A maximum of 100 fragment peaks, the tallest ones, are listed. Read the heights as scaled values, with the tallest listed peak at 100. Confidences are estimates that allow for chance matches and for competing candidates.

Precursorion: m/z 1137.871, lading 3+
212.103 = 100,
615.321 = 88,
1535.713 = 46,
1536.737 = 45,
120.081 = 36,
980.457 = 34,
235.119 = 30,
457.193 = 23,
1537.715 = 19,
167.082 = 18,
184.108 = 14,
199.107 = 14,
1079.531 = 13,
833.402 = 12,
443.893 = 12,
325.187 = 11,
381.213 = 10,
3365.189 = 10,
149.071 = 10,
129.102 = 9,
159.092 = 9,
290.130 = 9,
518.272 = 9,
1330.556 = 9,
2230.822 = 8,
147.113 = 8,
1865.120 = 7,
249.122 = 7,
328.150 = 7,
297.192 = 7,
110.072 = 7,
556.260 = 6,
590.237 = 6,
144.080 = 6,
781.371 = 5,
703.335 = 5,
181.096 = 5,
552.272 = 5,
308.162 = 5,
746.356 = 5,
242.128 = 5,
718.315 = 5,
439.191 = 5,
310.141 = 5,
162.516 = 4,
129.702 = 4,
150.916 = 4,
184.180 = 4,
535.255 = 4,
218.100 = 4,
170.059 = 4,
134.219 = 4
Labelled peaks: 147.11 [y1], 381.21 [y3], 518.27 [y4], 615.32 [y5], 308.16 [y5^2], 746.36 [y6], 833.40 [y7], 980.46 [y8], 1079.53 [y9], 1535.71 [y13], 590.24 [b6], 129.10 [y1-H2O], 290.13 [a2], 181.10 [int TP-H2O], 184.11 [int PN-CO], 199.11 [int TP], 212.10 [int PN], 235.12 [int PH], 249.12 [int FT], 310.14 [int PTE-H2O], 325.19 [int PNI], 328.15 [int PTE], 457.19 [int PTEE], 556.26 [int PTEEV], 110.07 [immonium H], 120.08 [immonium F], 159.09 [immonium W]
Best candidate: WMGGSAQTLSGVEFTPNIPTEEVFSMPHAYK
Estimated confidence: 0.90
Lower-ranked matches: none
Chemical formula: C154H227N37O47S2
Cleavages seen: 10 of 30
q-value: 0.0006
Measured neutral mass: 3410.591 Da
Residues the ladder does not order: W1-A6, Q7-I18, P19-E22, A29-Y30

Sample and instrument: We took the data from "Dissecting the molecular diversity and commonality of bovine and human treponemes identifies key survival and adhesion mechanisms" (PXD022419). Proteins were cut into peptides with trypsin. Data acquired on Q Exactive.